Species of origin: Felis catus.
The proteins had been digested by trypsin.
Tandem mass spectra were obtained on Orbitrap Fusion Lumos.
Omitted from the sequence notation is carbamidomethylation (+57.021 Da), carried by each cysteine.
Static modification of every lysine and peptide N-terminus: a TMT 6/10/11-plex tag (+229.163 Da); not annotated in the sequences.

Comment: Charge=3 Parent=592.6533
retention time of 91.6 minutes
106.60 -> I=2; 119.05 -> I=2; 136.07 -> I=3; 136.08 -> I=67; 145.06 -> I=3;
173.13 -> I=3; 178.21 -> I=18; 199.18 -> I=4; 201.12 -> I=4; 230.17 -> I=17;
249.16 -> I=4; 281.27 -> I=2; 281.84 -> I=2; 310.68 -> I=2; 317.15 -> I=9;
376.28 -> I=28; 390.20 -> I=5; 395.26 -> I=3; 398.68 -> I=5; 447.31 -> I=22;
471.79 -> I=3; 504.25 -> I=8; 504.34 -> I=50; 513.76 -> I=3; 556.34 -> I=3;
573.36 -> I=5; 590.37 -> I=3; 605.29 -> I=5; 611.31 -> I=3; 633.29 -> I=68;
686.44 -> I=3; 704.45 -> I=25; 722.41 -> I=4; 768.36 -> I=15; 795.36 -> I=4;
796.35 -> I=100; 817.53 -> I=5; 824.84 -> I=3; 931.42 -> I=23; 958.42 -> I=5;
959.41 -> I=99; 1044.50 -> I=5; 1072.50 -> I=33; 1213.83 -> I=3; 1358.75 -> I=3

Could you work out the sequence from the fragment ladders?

Converting the precursor at m/z 592.6533 (3+) to neutral mass gives 1774.938 Da.

y series from the C-terminal end, starting value H2O + H+ (19.018):
y1 376.28: +357.26 = K(+229.16)
y2 447.31: +71.03 = A
y3 504.34: +57.03 = G
y5 704.45: +200.11 = possibly L/I + S, or T + V
y6 817.53: +113.08 = L/I
From the final y ion to the full peptide (MH+): 958.42 = a stretch of undetermined residues

b series from the N-terminal end, starting value H+ (1.007):
b1 390.20: +389.19 = C(+57.02) with the terminal +229.16
b2 504.25: +114.05 = N
b3 633.29: +129.04 = E
b4 796.35: +163.06 = Y
b5 959.41: +163.06 = Y
b6 1072.50: +113.09 = L/I

Putting the steps together: CNEYYL[gap 200.11]GAK. This is not a full sequence. Mass does not tell L from I, so L stands for either.

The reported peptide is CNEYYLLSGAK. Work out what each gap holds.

The gap of 200.11 is LS, calculated 200.116.
Total: 1774.933 Da calculated, 1774.938 Da from the precursor.

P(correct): 99%
Ion assignments: 136.08 is Imm-Y, 145.06 is SG internal, 173.13 is LS-CO internal, 201.12 is LS internal, 230.17 is tag ion, 376.28 is y1+, 390.20 is b1+, 447.31 is y2+, 504.25 is b2+, 504.34 is y3+, 573.36 is y4-H2O+, 605.29 is a3+, 633.29 is b3+, 686.44 is y5-H2O+, 704.45 is y5+, 768.36 is a4+, 796.35 is b4+, 817.53 is y6+, 931.42 is a5+, 959.41 is b5+, 1044.50 is a6+, 1072.50 is b6+